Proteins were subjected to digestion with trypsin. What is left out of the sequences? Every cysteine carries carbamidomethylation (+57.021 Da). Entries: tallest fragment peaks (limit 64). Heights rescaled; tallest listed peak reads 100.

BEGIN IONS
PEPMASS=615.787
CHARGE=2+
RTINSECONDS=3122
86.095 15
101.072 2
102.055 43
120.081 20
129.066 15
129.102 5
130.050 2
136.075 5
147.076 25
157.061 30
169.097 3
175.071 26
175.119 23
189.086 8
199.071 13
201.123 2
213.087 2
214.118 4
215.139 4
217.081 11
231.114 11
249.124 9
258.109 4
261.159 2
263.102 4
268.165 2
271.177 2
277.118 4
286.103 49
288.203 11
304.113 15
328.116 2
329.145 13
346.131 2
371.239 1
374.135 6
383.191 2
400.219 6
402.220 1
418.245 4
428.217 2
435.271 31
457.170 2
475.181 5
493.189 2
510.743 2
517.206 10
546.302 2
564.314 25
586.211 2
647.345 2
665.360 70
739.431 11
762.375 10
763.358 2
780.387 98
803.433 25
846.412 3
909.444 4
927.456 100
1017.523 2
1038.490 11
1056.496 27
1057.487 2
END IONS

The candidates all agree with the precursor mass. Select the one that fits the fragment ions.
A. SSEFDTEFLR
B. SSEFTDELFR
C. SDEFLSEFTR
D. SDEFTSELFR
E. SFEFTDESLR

Choice A (SSEFDTEFLR). b and y ions with a match: 10 for A, 8 for B, 1 for C, 3 for D and 2 for E.

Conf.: confident, 99%
Assigned peaks: 86.095 -> imm(L/I), 102.055 -> imm(E), 120.081 -> imm(F), 147.076 -> a2, 157.061 -> b2-H2O, 175.071 -> b2, 175.119 -> y1, 189.086 -> int. SE-CO, 199.071 -> int. SE-H2O, 217.081 -> int. SE, 249.124 -> int. EF-CO, 261.159 -> int. FL, 263.102 -> int. FD, 271.177 -> y2-NH3, 277.118 -> int. EF, 286.103 -> b3-H2O, 288.203 -> y2, 304.113 -> b3, 418.245 -> y3-NH3, 435.271 -> y3, 493.189 -> int. EFDT, 546.302 -> y4-H2O, 564.314 -> y4, 647.345 -> y5-H2O, 665.360 -> y5, 762.375 -> y6-H2O, 763.358 -> y6-NH3, 780.387 -> y6, 909.444 -> y7-H2O, 927.456 -> y7, 1038.490 -> y8-H2O, 1056.496 -> y8